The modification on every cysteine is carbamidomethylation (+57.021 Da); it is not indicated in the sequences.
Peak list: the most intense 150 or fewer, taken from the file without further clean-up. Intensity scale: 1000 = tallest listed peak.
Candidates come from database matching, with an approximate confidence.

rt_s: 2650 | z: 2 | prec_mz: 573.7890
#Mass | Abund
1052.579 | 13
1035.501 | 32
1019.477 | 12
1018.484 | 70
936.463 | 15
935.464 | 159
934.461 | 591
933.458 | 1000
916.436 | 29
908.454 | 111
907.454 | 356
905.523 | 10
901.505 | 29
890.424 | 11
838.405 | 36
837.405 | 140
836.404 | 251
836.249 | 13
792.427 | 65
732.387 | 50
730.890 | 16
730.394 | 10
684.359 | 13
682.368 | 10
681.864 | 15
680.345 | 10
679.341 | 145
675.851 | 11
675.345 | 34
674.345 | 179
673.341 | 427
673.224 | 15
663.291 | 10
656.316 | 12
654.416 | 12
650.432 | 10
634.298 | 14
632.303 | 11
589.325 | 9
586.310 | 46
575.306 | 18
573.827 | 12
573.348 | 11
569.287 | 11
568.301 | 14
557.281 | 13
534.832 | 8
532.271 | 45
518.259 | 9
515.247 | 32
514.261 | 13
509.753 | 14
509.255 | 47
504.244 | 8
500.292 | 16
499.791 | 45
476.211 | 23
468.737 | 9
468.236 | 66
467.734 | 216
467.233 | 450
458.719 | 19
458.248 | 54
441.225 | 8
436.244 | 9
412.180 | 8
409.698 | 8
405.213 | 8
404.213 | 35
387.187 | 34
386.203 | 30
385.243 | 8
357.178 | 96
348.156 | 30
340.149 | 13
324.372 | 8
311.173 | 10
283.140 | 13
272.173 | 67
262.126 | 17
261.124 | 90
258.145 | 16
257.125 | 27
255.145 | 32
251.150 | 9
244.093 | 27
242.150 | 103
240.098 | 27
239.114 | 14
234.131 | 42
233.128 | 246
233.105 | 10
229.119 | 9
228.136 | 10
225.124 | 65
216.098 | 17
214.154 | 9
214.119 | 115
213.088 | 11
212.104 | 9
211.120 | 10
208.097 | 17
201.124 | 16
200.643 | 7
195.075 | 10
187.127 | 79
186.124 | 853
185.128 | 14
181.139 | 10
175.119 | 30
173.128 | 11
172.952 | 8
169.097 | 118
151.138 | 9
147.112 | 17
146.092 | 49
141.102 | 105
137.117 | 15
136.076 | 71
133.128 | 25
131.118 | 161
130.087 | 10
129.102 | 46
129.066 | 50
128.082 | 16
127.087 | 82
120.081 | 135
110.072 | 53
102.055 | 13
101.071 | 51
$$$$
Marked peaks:
  933.458 y7
  186.124 a2
  934.461 y7 isotope
  467.233 y7++
  673.341 y5
  836.404 y6
  233.128 PY-CO internal
  467.734 y7++ isotope
  674.345 y5 isotope
  935.464 y7 2nd isotope
  837.405 y6 isotope
  214.119 b2
  261.124 PY internal
  187.127 a2 isotope
  136.076 Y immonium
  272.173 y2
  468.236 y7++ 2nd isotope
  458.248 y3
  101.071 Q immonium
  586.310 y4
  234.131 PY-CO internal isotope
  838.405 y6 2nd isotope
  675.345 y5 2nd isotope
  255.145 y2-NH3
  175.119 y1
  348.156 PYS internal
  916.436 y7-NH3
  476.211 PYSQ internal
  458.719 y7-NH3++
  262.126 PY internal isotope
  216.098 SQ internal
  936.463 y7 3rd isotope
  568.301 y4-H2O
  656.316 y5-NH3
  569.287 y4-NH3
  311.173 b3
  468.737 y7++ 3rd isotope
  409.698 y6-H2O++
  441.225 y3-NH3
Peptide: NVPYSQWPR
Confidence: secure
Mods: none
Monoisotopic mass: 1145.5618 Da
Precursor mass error: +1.4 ppm
Matched intensity: 65%
Bond coverage: 7 of 8
Taxon: Homo sapiens
Precursor neutral mass: 1145.563 Da
Residues the ladder does not order: N1-V2

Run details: Taxonomy: Homo sapiens. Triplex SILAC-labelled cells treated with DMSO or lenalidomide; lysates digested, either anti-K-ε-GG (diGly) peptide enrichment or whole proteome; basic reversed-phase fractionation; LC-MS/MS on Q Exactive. Peptides were produced with trypsin as the protease. Fragmentation by HCD.